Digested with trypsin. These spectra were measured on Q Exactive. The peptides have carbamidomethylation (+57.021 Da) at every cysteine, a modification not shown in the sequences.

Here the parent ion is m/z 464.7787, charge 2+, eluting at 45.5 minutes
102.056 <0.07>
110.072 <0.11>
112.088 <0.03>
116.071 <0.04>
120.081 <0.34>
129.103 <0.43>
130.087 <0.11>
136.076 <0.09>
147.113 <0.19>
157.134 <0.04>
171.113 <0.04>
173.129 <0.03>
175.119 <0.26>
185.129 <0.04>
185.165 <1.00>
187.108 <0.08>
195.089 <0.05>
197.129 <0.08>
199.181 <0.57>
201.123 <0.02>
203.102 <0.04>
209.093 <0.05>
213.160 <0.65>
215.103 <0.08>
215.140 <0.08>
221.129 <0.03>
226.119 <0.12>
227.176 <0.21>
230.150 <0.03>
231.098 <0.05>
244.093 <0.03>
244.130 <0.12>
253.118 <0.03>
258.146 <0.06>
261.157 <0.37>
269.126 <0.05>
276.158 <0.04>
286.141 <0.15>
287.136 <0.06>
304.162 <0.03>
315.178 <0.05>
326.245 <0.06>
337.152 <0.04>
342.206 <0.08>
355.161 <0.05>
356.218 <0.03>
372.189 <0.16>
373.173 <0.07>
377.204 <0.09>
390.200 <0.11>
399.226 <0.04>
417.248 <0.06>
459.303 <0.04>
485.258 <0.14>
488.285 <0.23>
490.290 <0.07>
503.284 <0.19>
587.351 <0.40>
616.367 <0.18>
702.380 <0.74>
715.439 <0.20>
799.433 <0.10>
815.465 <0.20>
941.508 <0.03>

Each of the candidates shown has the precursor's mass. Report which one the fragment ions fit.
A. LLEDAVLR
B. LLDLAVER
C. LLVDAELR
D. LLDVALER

D = LLDVALER.

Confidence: 99%
Assignments:
102.056: Imm-E
112.088: Imm-R-NH3
175.119: y1
199.181: a2
227.176: b2
286.141: internal DVA
287.136: y2-NH3
304.162: y2
342.206: b3
399.226: y7-H2O 2+
417.248: y3
488.285: y4
587.351: y5
702.380: y6
815.465: y7
Looks chimeric with: VLVLLENK, charge 2, m/z 464.30; its peaks: y1 147.113, b2 213.160, y2 261.157, y3 390.200, y4 503.284, y5 616.367, y6 715.439